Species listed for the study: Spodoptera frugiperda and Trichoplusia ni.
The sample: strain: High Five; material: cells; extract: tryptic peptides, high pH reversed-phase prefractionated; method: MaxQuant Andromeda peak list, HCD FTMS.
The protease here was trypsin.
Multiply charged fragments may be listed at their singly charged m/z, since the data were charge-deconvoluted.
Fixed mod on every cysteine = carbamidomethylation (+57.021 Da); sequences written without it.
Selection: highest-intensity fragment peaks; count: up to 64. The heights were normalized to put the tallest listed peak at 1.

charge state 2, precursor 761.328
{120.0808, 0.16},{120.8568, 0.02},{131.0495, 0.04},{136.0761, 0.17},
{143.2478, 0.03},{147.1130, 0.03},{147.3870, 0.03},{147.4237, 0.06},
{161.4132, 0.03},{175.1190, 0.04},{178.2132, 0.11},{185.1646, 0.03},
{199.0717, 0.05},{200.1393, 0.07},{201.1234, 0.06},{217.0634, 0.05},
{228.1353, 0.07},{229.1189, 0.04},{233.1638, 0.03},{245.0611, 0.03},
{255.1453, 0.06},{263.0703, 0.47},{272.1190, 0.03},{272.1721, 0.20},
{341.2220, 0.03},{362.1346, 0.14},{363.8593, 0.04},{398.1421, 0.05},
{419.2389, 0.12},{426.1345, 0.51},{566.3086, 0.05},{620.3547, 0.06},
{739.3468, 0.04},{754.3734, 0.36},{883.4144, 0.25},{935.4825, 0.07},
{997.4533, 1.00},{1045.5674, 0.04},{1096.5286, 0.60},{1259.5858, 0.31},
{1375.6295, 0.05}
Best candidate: M(ox)DYVNEGMFFPR (99%)
Formula: C68H96N16O20S2; Theoretical neutral mass: 1520.6428 Da; Bonds covered: 9 of 11; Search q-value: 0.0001; From protein: Motile sperm domain-containing protein 2-like (LOC113508904, A0A7E5X5J5); Location: 76-87; Species: Trichoplusia ni; Order not fixed by the main ion series: M1-D2, G7-M8
Peak identities: 175.1190 is y1, 272.1721 is y2, 419.2389 is y3, 566.3086 is y4, 754.3734 is y6, 883.4144 is y7, 997.4533 is y8, 1096.5286 is y9, 1259.5858 is y10, 263.0703 is b2, 426.1345 is b3, 255.1453 is y2-NH3, 199.0717 is b2-CH4SO, 245.0611 is b2-H2O, 362.1346 is b3-CH4SO, 398.1421 is a3, 120.0808 is F immonium, 136.0761 is Y immonium